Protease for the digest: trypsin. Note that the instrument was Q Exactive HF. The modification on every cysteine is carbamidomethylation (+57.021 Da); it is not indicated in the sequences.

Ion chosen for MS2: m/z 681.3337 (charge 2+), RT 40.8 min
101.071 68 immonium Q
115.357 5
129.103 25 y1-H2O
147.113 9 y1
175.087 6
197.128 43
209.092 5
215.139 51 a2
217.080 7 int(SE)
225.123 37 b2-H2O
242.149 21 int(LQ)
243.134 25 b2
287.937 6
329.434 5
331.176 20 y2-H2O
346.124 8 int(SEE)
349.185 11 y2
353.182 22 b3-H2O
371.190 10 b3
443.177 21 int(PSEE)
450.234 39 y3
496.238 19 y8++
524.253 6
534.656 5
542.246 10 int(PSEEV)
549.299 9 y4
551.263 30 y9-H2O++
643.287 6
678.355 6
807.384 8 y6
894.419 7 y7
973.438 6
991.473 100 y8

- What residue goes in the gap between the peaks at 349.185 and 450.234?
  Gap 101.049: threonine (T), residue mass 101.048.

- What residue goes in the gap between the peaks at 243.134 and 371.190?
  Delta = 128.056; match: glutamine (Q) (residue mass 128.059).

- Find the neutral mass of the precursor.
  1360.653 Da, i.e. (m/z − 1.00728) × 2.

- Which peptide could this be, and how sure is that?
  ELQPSEEVTW(+15.99)K
Conf.: very likely, 90%

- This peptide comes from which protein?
  NADH dehydrogenase [ubiquinone] 1 beta subcomplex subunit 1 (NDUFB1, O75438), residues 48 to 58.

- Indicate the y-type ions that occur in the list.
  y1, y2, y3, y4, y6, y7 and y8.

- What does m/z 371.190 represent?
  m/z 371.190 is due to b3, that is, the first 3 residues (ELQ), charge 1+.

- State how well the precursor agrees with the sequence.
  m/z (calc) = 681.3328; error = +1.3 ppm.